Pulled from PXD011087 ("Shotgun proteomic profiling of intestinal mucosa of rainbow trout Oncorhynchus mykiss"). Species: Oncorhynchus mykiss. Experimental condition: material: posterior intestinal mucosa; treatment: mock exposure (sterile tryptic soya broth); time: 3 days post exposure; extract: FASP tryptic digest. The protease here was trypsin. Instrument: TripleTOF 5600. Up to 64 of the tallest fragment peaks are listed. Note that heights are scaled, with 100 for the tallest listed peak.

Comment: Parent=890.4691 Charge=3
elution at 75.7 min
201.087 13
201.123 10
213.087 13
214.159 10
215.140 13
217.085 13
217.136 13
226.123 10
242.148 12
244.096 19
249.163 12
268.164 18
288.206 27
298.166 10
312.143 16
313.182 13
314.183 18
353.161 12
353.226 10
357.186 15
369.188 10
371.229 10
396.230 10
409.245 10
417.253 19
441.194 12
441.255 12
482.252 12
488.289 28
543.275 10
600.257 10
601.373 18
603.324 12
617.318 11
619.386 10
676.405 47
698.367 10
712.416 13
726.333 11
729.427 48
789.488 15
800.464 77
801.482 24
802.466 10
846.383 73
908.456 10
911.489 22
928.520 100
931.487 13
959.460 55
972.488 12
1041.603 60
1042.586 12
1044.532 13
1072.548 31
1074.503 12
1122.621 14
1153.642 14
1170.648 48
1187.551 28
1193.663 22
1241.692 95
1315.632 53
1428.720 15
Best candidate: KLEGDSTDLLDQIAELQAQIAELR, high
Bonds covered: 16 of 23; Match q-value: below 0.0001; Observed mass: 2668.385 Da; Residues whose order the peaks leave open: K1-E3, G4-D5, S6-D8, D11-Q12, L23-R24
Peak annotations: {"y8": 928.520, "y11": 1241.692, "y7": 800.464, "b8": 846.383, "y9": 1041.603, "b9": 959.460, "b12": 1315.632, "y6": 729.427, "y10": 1170.648, "b10": 1072.548, "y4": 488.289, "y2": 288.206, "y8-NH3": 911.489, "y3": 417.253, "y5": 601.373, "b13": 1428.720, "y10-NH3": 1153.642, "internal AE": 201.087, "internal QI": 242.148, "b3": 371.229, "b5": 543.275}